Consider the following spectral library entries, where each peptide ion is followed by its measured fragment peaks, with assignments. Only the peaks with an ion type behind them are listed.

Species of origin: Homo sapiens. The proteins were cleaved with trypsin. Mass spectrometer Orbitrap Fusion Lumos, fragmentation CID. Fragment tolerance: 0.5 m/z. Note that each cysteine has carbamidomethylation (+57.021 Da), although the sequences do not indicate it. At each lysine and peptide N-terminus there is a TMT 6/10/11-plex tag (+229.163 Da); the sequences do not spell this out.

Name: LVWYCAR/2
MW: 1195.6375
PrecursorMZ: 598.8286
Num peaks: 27
175.07 69 y1
229.06 102 y2-NH3
246.11 49 y2
315.17 232 a1
343.18 656 b1
389.06 133 y3-NH3
406.06 64 y3
414.16 86 a2
442.22 658 b2
443.24 55 b2 iso1
552.23 79 y4-NH3
569.13 214 y4
589.62 331 precursor-H2O²⁺
628.30 359 b3
629.27 92 b3 iso1
755.18 735 y5
756.13 162 y5 iso1
763.27 56 a4
791.32 501 b4
792.31 82 b4 iso1
854.24 999 y6
855.15 310 y6 iso1
923.32 65 a5
951.32 340 b5
952.31 107 b5 iso1
1022.33 326 b6
1023.36 96 b6 iso1
Estimated probability: 0.99

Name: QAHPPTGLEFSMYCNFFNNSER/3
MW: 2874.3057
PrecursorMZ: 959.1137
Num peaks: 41
358.04 67 b1
429.21 66 b2
505.16 66 y4
516.31 106 b8²⁺
538.24 150 a3
566.18 566 b3
567.12 103 b3 iso1
580.77 262 b9²⁺
619.15 187 y5
654.33 257 b10²⁺
688.85 409 b11-H2O²⁺
697.80 268 b11²⁺
754.35 404 b12-H2O²⁺
763.31 297 b12²⁺
766.20 219 y6
767.18 63 y6 iso1
844.93 484 b13²⁺
913.15 179 y7
914.06 115 y7 iso1
923.26 91 y14²⁺
924.66 213 b14²⁺
981.92 223 b15²⁺
1010.29 67 y8-NH3
1027.32 239 y8
1028.30 58 y8 iso1
1055.42 459 b16²⁺
1129.00 283 b17²⁺
1146.95 215 y19-NH3²⁺ or y19-H2O²⁺
1155.49 999 y19²⁺
1160.38 78 b9
1170.27 76 y9-NH3
1186.12 166 b18²⁺
1187.27 423 y9
1188.22 138 y9 iso1
1243.11 205 b19²⁺
1350.51 496 y10
1351.36 220 y10 iso1
1481.35 143 y11
1568.41 120 y12
1715.46 98 y13
1716.51 60 y13 iso1
Estimated probability: 0.99

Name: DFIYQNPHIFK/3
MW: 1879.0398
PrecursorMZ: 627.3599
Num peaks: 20
376.17 231 y1
387.16 115 y4²⁺
435.73 492 y5²⁺
464.19 60 a2
523.19 999 y2
524.20 165 y2 iso1
554.19 77 b7²⁺
605.25 580 b3
614.29 370 b8-NH3²⁺ or b8-H2O²⁺
621.40 405 precursor-H2O³⁺
636.30 630 y3
637.32 96 y3 iso1
679.38 365 b9²⁺
752.69 59 b10²⁺
768.35 300 b4 or y10²⁺
773.38 178 y4
870.41 138 y5
896.32 167 b5
1010.33 471 b6
1011.29 189 b6 iso1
Estimated probability: 0.90

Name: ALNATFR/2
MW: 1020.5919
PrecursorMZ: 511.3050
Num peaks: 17
175.07 242 y1
273.14 115 a1
301.13 196 b1
305.07 208 y2-NH3 or y5²⁺
414.17 151 b2
502.43 999 precursor-H2O²⁺
528.18 187 b3
591.15 71 y5-NH3
599.25 303 b4
608.23 138 y5
682.24 229 b5-H2O
700.26 684 b5
701.26 118 b5 iso1
721.27 328 y6
829.27 181 b6-H2O
847.35 320 b6
848.34 165 b6 iso1
Estimated probability: 0.99

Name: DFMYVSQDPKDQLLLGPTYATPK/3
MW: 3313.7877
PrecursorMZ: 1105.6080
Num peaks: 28
376.16 61 y1
473.25 188 y2
574.23 41 y3
623.19 41 b3
645.24 45 y4
786.30 72 b4
885.30 100 b5
886.37 49 b5 iso1
893.00 315 b11²⁺
957.08 119 b12²⁺
1006.41 195 y7
1007.46 96 y7 iso1
1013.61 174 b13²⁺
1041.63 80 y15-H2O²⁺
1050.81 999 y15²⁺
1063.44 342 y8
1064.43 267 y8 iso1
1070.18 358 b14²⁺
1126.75 419 b15²⁺
1155.28 369 b16²⁺
1176.50 146 y9
1177.50 73 y9 iso1
1215.36 480 b8 or y18²⁺
1265.54 100 y19²⁺
1289.50 52 y10
1346.88 41 y20²⁺
1422.24 162 b21²⁺
1628.82 40 y13-NH3
Estimated probability: 0.99

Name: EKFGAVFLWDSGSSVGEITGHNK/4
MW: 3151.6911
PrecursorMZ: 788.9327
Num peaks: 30
314.17 125 y3²⁺
376.15 297 y1
490.22 388 y2
496.28 164 b5²⁺
542.87 121 y8²⁺
545.79 619 b6²⁺
619.16 762 b7²⁺
627.25 216 y3
628.34 106 y3 iso1
675.69 999 b8²⁺
679.30 110 y11²⁺
684.31 401 y4
685.15 131 y4 iso1
707.82 231 y12²⁺
751.34 533 y13²⁺
767.32 230 y5-H2O
808.93 480 y14²⁺
826.51 800 b10²⁺
869.95 249 b11²⁺
898.46 225 y6
901.70 420 y15²⁺
942.04 147 b13²⁺
958.44 225 y16²⁺
976.70 434 b14-H2O²⁺
985.55 175 b14²⁺
1031.95 225 y17²⁺
1084.42 199 y8
1128.47 366 b17²⁺
1184.59 170 b18²⁺
1235.24 117 b19²⁺
Estimated probability: 0.99